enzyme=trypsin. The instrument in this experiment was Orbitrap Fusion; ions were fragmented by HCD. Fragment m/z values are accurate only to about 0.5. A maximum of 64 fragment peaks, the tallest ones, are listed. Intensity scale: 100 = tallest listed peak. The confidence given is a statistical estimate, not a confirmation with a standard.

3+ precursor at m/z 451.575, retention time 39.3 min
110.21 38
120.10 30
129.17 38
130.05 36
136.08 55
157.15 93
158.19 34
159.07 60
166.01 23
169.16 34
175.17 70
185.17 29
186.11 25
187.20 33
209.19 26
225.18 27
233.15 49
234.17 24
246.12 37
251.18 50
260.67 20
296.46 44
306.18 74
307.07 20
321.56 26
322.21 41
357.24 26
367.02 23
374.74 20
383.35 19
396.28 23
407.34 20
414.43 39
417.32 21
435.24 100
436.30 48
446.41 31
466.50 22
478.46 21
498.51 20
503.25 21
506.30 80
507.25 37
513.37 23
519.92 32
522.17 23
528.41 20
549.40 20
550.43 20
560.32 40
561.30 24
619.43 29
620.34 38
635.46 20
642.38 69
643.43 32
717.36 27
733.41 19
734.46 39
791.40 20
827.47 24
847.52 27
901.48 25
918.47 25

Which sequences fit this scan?
  AIIHAINNAEMR - 0.99

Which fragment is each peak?
435.24 → y3
157.15 → a2 or y1-18
506.30 → y4
306.18 → y2
175.17 → y1
734.46 → y6
620.34 → y5
110.21 → immonium H
507.25 → y4+i
185.17 → b2
619.43 → b6
847.52 → b8 or y7
717.36 → y6-17
918.47 → y8 or b9
417.32 → b4-18 or y3-18
407.34 → a4
528.41 → y9^2
733.41 → b7

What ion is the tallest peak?
m/z: 435.24 | Ion: y3 | Description: the last 3 residues (EMR), charge 1+

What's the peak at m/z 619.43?
At m/z 619.43 the ion is b6, which denotes the first 6 residues (AIIHAI), charge 1+.

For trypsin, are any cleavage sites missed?
No missed cleavages.